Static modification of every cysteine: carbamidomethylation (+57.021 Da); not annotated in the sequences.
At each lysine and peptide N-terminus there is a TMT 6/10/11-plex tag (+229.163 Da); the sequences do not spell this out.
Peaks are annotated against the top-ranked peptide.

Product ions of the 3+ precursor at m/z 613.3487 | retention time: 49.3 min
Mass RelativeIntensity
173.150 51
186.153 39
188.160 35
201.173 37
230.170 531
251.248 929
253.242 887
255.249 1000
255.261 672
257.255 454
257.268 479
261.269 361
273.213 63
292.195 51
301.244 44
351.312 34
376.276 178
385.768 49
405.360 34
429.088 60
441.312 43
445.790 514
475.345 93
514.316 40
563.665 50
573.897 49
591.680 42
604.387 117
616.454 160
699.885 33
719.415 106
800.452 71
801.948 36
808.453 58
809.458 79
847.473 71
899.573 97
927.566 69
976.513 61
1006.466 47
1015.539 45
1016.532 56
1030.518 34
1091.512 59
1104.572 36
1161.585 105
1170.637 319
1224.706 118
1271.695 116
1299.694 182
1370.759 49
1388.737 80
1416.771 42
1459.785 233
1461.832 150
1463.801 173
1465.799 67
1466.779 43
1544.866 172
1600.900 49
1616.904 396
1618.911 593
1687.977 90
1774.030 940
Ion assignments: 376.276: y1 +K, 475.345: y2 +V, 604.387: y3 +E, 719.415: y4 +D, 847.473: y5 +Q, 976.513: y6 +E, 1104.572: y7 +Q, 1461.832: y8 +K, 927.566: b4-CH4SO, 1299.694: b7-CH4SO, 230.170: tag ion
Plausible peptides:
1. M(ox)KQEQDEVK 90%
Modified residues: oxidation on M1
Formula: C70[13C]12H139N16[15N]3O25S
Calculated monoisotopic mass: 1837.0224 Da
Matched intensity: 13%
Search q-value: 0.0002
Species: Cyprinodon variegatus
Observed mass: 1837.024 Da

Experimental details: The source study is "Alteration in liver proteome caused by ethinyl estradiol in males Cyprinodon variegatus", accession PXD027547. The sample derives from Cyprinodon variegatus. The sample: run type: fraction series; material: liver; sex: male; TMT mix: 5 ethinyl estradiol 100 ng/L pools and 5 solvent control (DMSO) pools; time: 7 days exposure. Protease used: trypsin. The mass spectrometer used for acquisition was LTQ Orbitrap Elite.